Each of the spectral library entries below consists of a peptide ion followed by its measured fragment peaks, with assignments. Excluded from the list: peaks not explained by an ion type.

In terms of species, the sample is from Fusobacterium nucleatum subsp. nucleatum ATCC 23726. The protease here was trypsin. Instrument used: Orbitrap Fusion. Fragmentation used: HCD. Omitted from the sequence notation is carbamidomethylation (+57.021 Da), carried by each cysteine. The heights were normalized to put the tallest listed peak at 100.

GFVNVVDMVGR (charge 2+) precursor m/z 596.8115
676.346,100.0 y6; 120.081,70.1 imm(F);
889.458,68.5 y8; 177.102,64.5 a2;
462.250,63.0 y4; 577.278,50.4 y5;
205.098,42.4 b2; 775.413,36.6 y7;
214.119,35.5 int. VN; 186.124,17.1 int. VN-CO;
175.119,15.1 y1; 988.526,14.0 y9;
872.431,13.5 y8-NH3; 232.141,13.2 y2;
304.166,10.9 b3; 346.144,9.4 int. VDM;
331.210,9.1 y3; 313.188,8.5 int. VNV;
418.210,6.6 b4
Confidence: 0.99

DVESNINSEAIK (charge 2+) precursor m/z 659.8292
187.108,100.0 a2; 215.103,28.1 b2;
1104.555,18.2 y10; 975.512,17.6 y9;
147.113,17.3 y1; 547.310,11.9 y5;
129.102,11.5 y1-H2O; 402.163,9.9 int. NSEA;
313.115,9.5 int. ESN-H2O; 331.235,9.1 y3;
888.480,9.0 y8; 130.086,8.9 y1-NH3;
774.437,8.7 y7; 260.197,8.6 y2;
202.083,8.4 int. SN; 331.126,7.4 int. ESN;
344.146,7.3 b3; 200.140,6.3 int. NI-CO;
228.135,5.5 int. NI; 288.120,4.4 int. SEA;
644.328,4.3 y6-NH3
Confidence: 0.99

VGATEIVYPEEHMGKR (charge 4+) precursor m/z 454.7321
492.241,100.0 y8++; 886.422,50.3 y7;
757.379,47.1 y6; 628.336,43.8 y5;
491.277,41.7 y4; 175.119,34.4 y1;
983.474,29.7 y8; 360.236,29.2 y3;
458.226,19.0 b5; 440.214,18.9 b5-H2O;
356.146,14.6 int. PEE; 314.672,14.3 y5++;
228.134,14.2 b3; 200.140,13.8 a3;
359.157,13.8 int. GATE; 573.773,12.8 y9++
Confidence: 0.99